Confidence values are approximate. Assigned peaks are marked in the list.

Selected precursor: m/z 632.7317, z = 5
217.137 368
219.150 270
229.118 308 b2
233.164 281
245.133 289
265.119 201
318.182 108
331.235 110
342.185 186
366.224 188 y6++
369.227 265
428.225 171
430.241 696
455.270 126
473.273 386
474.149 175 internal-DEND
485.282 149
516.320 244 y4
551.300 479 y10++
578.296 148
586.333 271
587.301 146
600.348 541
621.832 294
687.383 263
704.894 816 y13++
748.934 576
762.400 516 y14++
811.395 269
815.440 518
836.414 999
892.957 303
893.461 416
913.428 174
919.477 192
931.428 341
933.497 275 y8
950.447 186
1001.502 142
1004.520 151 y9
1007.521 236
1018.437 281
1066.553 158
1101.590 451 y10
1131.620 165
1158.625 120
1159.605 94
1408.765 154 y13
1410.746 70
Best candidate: IDENDVSKPLQIFHDPPLPASDSKLVER (prob. 0.90)
Modified residues: none
Mass error: -0.8 ppm
Intensity explained: 26%
Bonds covered: 8 of 27
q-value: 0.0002
Source protein: Mediator of RNA polymerase II transcription subunit 14 (Med14, A2ABV5)
Observed mass: 3158.622 Da
Stretches of unproven order: I1-D2, E3-H14, P16-L18, S21-D22, S23-K24, L25-R28

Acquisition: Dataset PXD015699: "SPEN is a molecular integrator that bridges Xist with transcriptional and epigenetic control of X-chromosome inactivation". The origin of the sample is Mus musculus. The sample: material: nuclear extract; extract: GFP-trap immunoprecipitate. Protein digestion was performed with trypsin. The measurements used Q Exactive HF-X as the mass spectrometer and HCD for fragmentation.